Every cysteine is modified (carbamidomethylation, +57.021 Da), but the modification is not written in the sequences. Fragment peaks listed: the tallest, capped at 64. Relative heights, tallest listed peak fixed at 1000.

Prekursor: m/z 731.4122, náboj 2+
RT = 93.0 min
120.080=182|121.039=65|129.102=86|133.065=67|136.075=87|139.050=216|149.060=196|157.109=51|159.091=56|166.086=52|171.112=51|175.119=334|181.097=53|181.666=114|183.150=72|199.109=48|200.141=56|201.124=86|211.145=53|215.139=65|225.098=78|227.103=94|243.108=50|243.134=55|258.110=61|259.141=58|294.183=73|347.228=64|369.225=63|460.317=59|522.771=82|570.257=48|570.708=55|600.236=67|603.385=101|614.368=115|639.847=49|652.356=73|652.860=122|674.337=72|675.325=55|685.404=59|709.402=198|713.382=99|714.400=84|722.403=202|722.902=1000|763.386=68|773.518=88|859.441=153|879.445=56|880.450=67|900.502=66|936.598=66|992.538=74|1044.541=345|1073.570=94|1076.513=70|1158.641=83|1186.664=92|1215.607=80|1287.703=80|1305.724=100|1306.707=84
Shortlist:
1) RFNGAALETLLTR | 99%
Modifications: none; Formula: C64H108N20O19; Monoisotopic mass: 1460.8100 Da; Matched intensity: 39%; Cleavages seen: 6 of 12; Organism: Mycobacterium tuberculosis; Measured neutral mass: 1460.810 Da
Assignments:
120.080=182 = imm. F|121.039=65 = unassigned|129.102=86 = unassigned|133.065=67 = unassigned|136.075=87 = unassigned|139.050=216 = unassigned|149.060=196 = unassigned|157.109=51 = y1-H2O|159.091=56 = unassigned|166.086=52 = unassigned|171.112=51 = unassigned|175.119=334 = y1|181.097=53 = unassigned|181.666=114 = unassigned|183.150=72 = unassigned|199.109=48 = unassigned|200.141=56 = unassigned|201.124=86 = unassigned|211.145=53 = unassigned|215.139=65 = unassigned|225.098=78 = unassigned|227.103=94 = unassigned|243.108=50 = int NGA|243.134=55 = unassigned|258.110=61 = unassigned|259.141=58 = y2-NH3|294.183=73 = unassigned|347.228=64 = unassigned|369.225=63 = unassigned|460.317=59 = unassigned|522.771=82 = unassigned|570.257=48 = unassigned|570.708=55 = unassigned|600.236=67 = unassigned|603.385=101 = y5|614.368=115 = unassigned|639.847=49 = unassigned|652.356=73 = unassigned|652.860=122 = unassigned|674.337=72 = unassigned|675.325=55 = unassigned|685.404=59 = unassigned|709.402=198 = unassigned|713.382=99 = b7-NH3|714.400=84 = unassigned|722.403=202 = precursor-H2O++|722.902=1000 = precursor-NH3++|763.386=68 = unassigned|773.518=88 = unassigned|859.441=153 = b8|879.445=56 = unassigned|880.450=67 = unassigned|900.502=66 = unassigned|936.598=66 = unassigned|992.538=74 = unassigned|1044.541=345 = unassigned|1073.570=94 = b10|1076.513=70 = unassigned|1158.641=83 = y11|1186.664=92 = b11|1215.607=80 = unassigned|1287.703=80 = b12|1305.724=100 = y12|1306.707=84 = unassigned

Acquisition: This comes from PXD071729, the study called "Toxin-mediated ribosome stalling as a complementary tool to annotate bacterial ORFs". Taxonomy: Mycobacterium tuberculosis H37Rv. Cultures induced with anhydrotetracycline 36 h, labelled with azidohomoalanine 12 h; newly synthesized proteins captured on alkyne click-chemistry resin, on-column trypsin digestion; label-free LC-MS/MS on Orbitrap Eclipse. Digestion of the proteins employed trypsin. What were the spectra measured on? Orbitrap Eclipse.